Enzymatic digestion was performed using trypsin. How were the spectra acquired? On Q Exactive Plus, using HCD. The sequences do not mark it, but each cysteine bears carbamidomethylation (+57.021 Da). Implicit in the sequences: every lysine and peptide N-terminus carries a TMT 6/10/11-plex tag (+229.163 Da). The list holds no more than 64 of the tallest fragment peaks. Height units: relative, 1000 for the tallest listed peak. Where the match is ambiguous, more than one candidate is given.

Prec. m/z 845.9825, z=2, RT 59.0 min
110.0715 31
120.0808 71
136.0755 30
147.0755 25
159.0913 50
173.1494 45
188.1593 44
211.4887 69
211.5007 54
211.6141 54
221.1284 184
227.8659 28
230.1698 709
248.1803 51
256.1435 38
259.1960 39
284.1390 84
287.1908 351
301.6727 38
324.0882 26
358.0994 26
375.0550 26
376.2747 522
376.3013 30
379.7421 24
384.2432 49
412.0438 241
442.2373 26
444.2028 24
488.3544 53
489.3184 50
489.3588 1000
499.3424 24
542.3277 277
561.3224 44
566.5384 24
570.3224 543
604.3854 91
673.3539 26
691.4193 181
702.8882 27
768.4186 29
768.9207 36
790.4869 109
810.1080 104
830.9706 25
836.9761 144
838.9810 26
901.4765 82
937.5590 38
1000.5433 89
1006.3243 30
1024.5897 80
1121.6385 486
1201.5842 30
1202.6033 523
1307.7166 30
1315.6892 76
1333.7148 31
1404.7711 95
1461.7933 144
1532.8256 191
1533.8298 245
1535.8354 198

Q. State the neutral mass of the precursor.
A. By the relation M = (m/z − 1.00728) × 2, M is 1689.950 Da.

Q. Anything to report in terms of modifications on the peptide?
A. No, nothing to report.

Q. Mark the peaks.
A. 489.3588 = y2, 230.1698 = tag ion, 570.3224 = b3, 1202.6033 = b9, 376.2747 = y1, 1121.6385 = y8, 287.1908 = b1, 542.3277 = a3, 691.4193 = y4, 836.9761 = precursor-H2O++, 790.4869 = y5, 1404.7711 = y10, 604.3854 = y3, 1000.5433 = b7, 284.1390 = int PW, 901.4765 = b6, 1024.5897 = y7, 1315.6892 = b10, 120.0808 = immonium F, 159.0913 = immonium W, 384.2432 = b2, 561.3224 = y8++, 259.1960 = a1, 937.5590 = y6, 256.1435 = int PW-CO, 1307.7166 = y9, 702.8882 = y10++

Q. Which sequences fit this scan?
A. GPWPSFVSDIK
Confidence: high, 99%

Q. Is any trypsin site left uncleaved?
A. No missed sites.